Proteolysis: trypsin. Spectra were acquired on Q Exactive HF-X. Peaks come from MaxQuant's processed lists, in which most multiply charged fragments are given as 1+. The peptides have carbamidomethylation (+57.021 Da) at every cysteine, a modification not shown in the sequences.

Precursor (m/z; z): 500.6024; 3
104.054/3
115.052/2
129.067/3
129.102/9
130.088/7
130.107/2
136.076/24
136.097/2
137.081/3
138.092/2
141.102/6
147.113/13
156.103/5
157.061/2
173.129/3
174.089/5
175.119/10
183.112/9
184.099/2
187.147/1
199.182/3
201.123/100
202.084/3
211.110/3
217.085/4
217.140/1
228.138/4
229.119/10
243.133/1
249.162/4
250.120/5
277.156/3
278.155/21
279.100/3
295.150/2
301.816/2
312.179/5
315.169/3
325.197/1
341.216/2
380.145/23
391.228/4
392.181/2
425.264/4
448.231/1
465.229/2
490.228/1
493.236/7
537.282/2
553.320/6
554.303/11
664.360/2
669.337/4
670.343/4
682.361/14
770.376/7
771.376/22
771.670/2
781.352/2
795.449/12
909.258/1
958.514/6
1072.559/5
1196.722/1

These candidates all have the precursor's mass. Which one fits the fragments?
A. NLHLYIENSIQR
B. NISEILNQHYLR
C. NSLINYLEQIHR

Answer: C
Count the b and y ions that match: 2 for A, 3 for B and 10 for C.

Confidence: almost certain
Ion assignments:
136.076,imm Y
682.361,y(5)
795.449,y(6)
175.119,y(1)
958.514,y(7)
553.320,y(4)
174.089,a(2)
312.179,y(2)
1072.559,y(8)
425.264,y(3)
137.081,imm Y 13C
315.169,b(3)
202.084,b(2)
664.360,y(5)-H2O
295.150,y(2)-NH3